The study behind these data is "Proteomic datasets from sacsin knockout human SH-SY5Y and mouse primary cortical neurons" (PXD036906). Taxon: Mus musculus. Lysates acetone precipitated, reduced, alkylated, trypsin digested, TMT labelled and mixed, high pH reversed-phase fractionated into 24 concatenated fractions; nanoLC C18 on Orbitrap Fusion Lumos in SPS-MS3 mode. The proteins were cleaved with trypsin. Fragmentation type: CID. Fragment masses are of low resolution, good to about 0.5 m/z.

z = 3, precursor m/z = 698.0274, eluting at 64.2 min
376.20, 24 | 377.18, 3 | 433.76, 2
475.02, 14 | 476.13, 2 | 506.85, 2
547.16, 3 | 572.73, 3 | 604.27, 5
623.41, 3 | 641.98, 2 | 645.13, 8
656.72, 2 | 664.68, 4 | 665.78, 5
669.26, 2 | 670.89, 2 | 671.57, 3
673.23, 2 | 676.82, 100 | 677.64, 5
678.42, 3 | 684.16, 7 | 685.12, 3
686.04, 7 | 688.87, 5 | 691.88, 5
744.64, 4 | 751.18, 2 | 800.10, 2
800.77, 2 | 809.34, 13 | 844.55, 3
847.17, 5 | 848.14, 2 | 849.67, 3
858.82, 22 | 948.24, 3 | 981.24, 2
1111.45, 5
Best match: (tmt)-NINIYTYDDM(ox)EVK(tmt)
ID confidence: 99%
Other candidates: none in contention
Modifications: a TMT 6/10/11-plex tag on the N-terminus, oxidation on M10 and a TMT 6/10/11-plex tag on K13
Chemical formula: C87[13C]8H148N18[15N]2O30S
Cleavages seen: 8 of 12
Protein's organism: Mus musculus
Observed mass: 2091.060 Da
Order taken from the database: N1-I4
Fragment matches:
376.20, 24 <y1 or y4++> | 377.18, 3 <unknown> | 433.76, 2 <unknown>
475.02, 14 <y2> | 476.13, 2 <y2 isotope> | 506.85, 2 <unknown>
547.16, 3 <unknown> | 572.73, 3 <y7++> | 604.27, 5 <y3>
623.41, 3 <unknown> | 641.98, 2 <unknown> | 645.13, 8 <unknown>
656.72, 2 <unknown> | 664.68, 4 <unknown> | 665.78, 5 <unknown>
669.26, 2 <unknown> | 670.89, 2 <unknown> | 671.57, 3 <unknown>
673.23, 2 <unknown> | 676.82, 100 <unknown> | 677.64, 5 <unknown>
678.42, 3 <unknown> | 684.16, 7 <b4> | 685.12, 3 <b4 isotope>
686.04, 7 <unknown> | 688.87, 5 <unknown> | 691.88, 5 <unknown>
744.64, 4 <b10++> | 751.18, 2 <y4> | 800.10, 2 <unknown>
800.77, 2 <unknown> | 809.34, 13 <b11++ or y11-H2O++> | 844.55, 3 <unknown>
847.17, 5 <b5> | 848.14, 2 <unknown> | 849.67, 3 <unknown>
858.82, 22 <b12++> | 948.24, 3 <b6> | 981.24, 2 <y6>
1111.45, 5 <b7>